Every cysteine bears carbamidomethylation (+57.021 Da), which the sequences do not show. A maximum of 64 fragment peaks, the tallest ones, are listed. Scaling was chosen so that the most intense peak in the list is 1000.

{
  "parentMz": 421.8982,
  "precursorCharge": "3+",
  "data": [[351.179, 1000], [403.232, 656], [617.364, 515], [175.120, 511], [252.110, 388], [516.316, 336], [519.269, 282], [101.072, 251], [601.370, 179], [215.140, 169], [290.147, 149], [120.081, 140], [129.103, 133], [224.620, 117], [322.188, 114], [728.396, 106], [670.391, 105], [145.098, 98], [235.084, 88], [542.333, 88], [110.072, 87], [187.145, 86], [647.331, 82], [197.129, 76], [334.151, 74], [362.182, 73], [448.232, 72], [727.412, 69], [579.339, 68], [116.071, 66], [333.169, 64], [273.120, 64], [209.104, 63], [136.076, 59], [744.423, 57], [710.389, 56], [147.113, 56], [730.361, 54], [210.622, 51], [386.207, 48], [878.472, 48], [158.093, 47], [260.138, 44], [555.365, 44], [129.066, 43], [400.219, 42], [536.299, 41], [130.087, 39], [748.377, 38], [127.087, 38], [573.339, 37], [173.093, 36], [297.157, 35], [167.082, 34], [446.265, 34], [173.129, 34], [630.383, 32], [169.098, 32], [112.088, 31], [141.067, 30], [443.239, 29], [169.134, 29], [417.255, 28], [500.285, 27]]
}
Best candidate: NHVPAQTLIDR
Match probability: 0.99
Close rivals: nothing close
Elemental formula: C54H90N18O17; Mass error: -0.3 ppm; Explained intensity: 74%; Backbone bonds with an ion: 9 of 10; Species: Enterobacter cloacae; Order taken from the database: N1-H2
Peaks accounted for: 101.072 imm(Q), 110.072 imm(H), 112.088 imm(R-NH3), 158.093 y1-NH3, 169.098 PA internal, 169.134 VP-CO internal, 175.120 y1, 187.145 TL-CO internal, 197.129 VP internal, 215.140 TL internal, 224.620 b4++, 235.084 b2-NH3, 252.110 b2, 260.138 b5++, 273.120 y2-NH3, 290.147 y2, 297.157 PAQ internal, 333.169 b3-H2O, 334.151 b3-NH3, 351.179 b3, 386.207 y3-NH3, 400.219 y7-NH3++, 403.232 y3, 448.232 b4, 516.316 y4, 519.269 b5, 617.364 y5, 647.331 b6, 727.412 y6-H2O, 728.396 y6-NH3, 730.361 b7-H2O, 748.377 b7

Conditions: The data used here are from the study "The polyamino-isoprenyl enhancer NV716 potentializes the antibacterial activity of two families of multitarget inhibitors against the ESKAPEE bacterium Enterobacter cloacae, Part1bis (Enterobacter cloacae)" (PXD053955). Sampled organism(s): Enterobacter cloacae. Sample conditions: strain: ATCC 23355; material: cell lysate; extract: streptavidin enrichment of click-labelled proteins. Digestion enzyme: trypsin. Acquired on Q Exactive Plus. Fragments with a clear isotope pattern were recalculated as singly charged ions.